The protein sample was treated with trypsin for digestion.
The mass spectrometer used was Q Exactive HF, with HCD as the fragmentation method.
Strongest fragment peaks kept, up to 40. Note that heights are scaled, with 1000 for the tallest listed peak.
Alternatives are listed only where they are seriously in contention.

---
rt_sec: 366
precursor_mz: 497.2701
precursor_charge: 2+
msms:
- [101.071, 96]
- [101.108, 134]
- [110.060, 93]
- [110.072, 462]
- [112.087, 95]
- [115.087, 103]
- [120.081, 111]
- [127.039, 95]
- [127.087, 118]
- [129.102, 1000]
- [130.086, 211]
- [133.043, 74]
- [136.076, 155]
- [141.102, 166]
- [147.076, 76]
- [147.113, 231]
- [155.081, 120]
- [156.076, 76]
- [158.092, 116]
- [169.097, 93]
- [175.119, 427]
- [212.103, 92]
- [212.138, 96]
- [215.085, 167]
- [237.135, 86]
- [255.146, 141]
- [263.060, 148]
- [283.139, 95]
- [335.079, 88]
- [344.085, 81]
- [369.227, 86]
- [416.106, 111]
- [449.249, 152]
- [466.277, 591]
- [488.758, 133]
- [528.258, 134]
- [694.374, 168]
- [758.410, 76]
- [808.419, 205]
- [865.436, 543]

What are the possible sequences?
KGGGPMPPPR (firm)

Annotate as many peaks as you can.
a1+ at 101.108, Imm-R-NH3 at 112.087, internal GP-CO at 127.087, internal GP at 155.081, y1-NH3+ at 158.092, b2-NH3+ at 169.097, y1+ at 175.119, internal GGP at 212.103, y2-NH3+ at 255.146, b4-NH3+ at 283.139, y3+ at 369.227, y4-NH3+ at 449.249, y4+ at 466.277, parent-NH3++ at 488.758, b6+ at 528.258, y6+ at 694.374, y8+ at 808.419, y9+ at 865.436

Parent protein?
HECT-type E3 ubiquitin transferase (CHLRE_12g548100v5, A0A2K3D6D9), residues 940 to 949.